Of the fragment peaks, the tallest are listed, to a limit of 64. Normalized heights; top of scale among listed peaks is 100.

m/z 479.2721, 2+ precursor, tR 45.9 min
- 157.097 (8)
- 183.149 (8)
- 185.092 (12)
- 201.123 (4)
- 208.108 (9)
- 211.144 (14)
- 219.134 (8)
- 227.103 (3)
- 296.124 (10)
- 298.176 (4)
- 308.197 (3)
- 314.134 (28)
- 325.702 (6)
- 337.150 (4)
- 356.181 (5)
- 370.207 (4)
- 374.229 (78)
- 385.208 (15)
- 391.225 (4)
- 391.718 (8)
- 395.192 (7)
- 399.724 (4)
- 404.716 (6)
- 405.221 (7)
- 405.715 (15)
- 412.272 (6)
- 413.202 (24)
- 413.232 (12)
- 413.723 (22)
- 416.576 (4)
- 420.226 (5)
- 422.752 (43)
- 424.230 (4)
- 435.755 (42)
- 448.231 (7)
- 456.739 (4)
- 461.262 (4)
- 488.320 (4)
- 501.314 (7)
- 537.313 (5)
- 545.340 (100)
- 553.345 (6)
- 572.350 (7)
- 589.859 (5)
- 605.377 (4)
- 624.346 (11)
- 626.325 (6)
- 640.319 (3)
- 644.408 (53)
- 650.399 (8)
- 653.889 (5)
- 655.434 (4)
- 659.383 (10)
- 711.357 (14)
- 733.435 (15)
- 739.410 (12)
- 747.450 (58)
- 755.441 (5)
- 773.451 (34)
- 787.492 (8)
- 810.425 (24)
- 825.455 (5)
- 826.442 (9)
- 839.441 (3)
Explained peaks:
  545.340 y5
  644.408 y6
  435.755 y8 2+
  773.451 y7
  314.134 b3
  413.202 b4
  413.723 b8 2+
  385.208 a4
  185.092 b2
  739.410 b7
  296.124 b3-H2O
  826.442 b8
  157.097 a2
  219.134 y2
  395.192 b4-H2O
  404.716 b8-H2O 2+
  626.325 b6
  755.441 y7-H2O
  370.207 b7 2+
  201.123 y2-H2O
  488.320 y4
  227.103 internal-PE
Peptide call: SPEVGRLSL (99%)
Calculated monoisotopic mass: 956.5291 Da; Mass error: +0.6 ppm; Share of listed intensity explained: 47%; Bond coverage: 8 of 8; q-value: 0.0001; Taxon: Homo sapiens; Measured neutral mass: 956.530 Da; Order not shown by the fragments: none

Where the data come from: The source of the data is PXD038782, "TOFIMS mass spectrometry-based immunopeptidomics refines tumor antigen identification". Source species: Homo sapiens. Sample details: extract: HLA ligand immunoaffinity purification; method: Orbitrap Fusion Lumos DDA. Note that the peptides were measured with no protease digestion. Which fragmentation method? CID.